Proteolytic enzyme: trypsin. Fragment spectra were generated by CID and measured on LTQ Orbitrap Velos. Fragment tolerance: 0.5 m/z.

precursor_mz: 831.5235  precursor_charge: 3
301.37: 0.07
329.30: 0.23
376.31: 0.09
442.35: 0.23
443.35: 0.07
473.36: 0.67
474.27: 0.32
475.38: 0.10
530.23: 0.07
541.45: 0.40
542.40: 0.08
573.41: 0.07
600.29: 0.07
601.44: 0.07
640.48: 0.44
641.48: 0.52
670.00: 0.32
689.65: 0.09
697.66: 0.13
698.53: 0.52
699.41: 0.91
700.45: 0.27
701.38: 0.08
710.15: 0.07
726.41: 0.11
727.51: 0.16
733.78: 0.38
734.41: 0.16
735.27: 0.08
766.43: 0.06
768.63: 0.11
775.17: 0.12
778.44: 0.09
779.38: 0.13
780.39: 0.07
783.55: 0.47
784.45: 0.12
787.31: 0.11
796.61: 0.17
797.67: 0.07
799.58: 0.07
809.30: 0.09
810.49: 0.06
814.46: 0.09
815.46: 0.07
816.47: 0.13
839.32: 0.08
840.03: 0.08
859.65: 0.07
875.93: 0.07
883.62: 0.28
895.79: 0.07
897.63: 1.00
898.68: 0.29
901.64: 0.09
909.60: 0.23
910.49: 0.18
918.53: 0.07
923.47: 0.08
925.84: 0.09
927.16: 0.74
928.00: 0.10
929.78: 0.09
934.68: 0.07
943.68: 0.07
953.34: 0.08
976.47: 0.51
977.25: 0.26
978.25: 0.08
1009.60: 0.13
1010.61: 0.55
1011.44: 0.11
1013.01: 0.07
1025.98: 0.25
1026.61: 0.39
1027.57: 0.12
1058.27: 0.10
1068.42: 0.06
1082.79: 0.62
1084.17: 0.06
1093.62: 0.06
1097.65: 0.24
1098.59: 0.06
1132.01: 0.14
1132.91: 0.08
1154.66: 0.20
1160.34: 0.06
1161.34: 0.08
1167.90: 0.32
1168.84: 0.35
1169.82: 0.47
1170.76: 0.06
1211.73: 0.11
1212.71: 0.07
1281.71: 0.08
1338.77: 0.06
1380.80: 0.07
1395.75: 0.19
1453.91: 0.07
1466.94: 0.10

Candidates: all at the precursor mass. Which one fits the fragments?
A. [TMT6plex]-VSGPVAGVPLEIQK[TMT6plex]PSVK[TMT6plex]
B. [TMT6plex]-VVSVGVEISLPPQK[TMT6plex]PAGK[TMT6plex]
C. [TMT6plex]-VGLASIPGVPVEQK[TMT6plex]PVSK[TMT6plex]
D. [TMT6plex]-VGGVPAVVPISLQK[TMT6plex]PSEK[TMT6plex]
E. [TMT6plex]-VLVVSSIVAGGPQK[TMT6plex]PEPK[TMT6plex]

Candidate E: [TMT6plex]-VLVVSSIVAGGPQK[TMT6plex]PEPK[TMT6plex].

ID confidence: very strong
Identified fragments:
ion	m/z
b1	329.30
y1	376.31
b2	442.35
b2 13C	443.35
y2	473.36
b3	541.45
b3 13C	542.40
b4	640.48
y7(2+)	641.48
y8(2+)	670.00
y9(2+)	698.53
y4	699.41
y4 13C	700.45
b5	727.51
y10(2+)	733.78
y11(2+)	783.55
b6	814.46
y12(2+)	840.03
y13(2+)	883.62
b14(2+)	897.63
b7-H2O	909.60
y14(2+)	927.16
y15(2+)	976.47
b16(2+)	1010.61
y16(2+)	1025.98
b8	1026.61
b8 13C	1027.57
y17(2+)	1082.79
b9	1097.65
b9 13C	1098.59
b10	1154.66
b11	1211.73
b11 13C	1212.71
y7	1281.71
y8	1338.77
y9	1395.75
y10	1466.94